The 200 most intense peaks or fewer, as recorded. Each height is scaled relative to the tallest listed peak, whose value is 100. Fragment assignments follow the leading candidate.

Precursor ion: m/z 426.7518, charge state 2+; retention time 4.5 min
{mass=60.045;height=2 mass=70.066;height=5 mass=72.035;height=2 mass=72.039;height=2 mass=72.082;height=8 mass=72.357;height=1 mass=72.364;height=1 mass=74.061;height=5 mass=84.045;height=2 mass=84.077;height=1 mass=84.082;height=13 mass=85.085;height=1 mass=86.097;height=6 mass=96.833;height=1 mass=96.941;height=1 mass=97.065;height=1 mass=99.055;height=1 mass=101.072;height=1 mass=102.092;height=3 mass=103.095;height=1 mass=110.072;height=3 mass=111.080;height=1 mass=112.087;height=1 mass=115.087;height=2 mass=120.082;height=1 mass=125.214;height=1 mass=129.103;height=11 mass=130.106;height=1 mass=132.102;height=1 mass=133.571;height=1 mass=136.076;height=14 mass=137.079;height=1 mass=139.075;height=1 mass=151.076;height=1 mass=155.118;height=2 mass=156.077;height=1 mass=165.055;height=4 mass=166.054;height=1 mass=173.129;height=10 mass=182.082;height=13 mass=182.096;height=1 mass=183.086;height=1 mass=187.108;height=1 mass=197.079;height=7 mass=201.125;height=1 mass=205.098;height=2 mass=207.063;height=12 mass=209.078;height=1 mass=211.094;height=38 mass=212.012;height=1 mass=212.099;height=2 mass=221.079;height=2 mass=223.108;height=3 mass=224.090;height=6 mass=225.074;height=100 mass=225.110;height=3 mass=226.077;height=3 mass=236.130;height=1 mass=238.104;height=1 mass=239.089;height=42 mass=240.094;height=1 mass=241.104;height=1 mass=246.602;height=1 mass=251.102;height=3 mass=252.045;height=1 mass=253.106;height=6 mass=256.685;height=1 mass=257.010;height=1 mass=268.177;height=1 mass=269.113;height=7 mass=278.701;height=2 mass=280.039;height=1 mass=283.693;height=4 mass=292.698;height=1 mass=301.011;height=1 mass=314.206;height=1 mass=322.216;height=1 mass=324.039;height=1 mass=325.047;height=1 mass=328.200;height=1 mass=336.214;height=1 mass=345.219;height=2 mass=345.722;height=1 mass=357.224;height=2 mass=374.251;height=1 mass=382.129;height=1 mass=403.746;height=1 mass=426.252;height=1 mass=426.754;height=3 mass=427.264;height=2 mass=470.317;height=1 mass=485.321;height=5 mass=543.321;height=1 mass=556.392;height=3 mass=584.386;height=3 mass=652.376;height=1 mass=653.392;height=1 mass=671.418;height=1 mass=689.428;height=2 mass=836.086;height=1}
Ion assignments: y1 +Y (182.082), y2 +S (269.113), y5 +RKV (652.376), b2 +TV (201.125), b3 +R (357.224), b4 +K (485.321), b5 +V (584.386), b5 2+ (292.698), b6 +S (671.418), b6 2+ (336.214), y2-H2O (251.102), b5-H2O 2+ (283.693), a1 (74.061), a2 (173.129), a5 (556.392), immonium S (60.045), immonium V (72.082), immonium K-NH3 (84.082), immonium R-NH3 (112.087), immonium Y (136.076), immonium K-NH3 iso1 (85.085), immonium Y iso1 (137.079), y1 iso1 (183.086)
Best candidate: TVRKVSY - 0.99
Precursor mass error: +3.0 ppm
Bond coverage: 5 of 6
Source protein: Large ribosomal subunit protein bL19 (rplS, A0A0K2GG95)
Position in protein: 59-65
Organism: Nitrospira moscoviensis
Measured neutral mass: 851.489 Da
Order not shown by the fragments: T1-V2

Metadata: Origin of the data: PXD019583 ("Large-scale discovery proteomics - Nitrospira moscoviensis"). The sample was sourced from Nitrospira moscoviensis. Experimental condition: strain: M-1; genome: NZ_CP011801.1; material: cells; medium: NOB mineral salts medium with nitrite; setting: membrane bioreactor, steady state; extract: membrane protein fraction (DDM solubilised). Enzyme: chymotrypsin. Instrument | Q Exactive.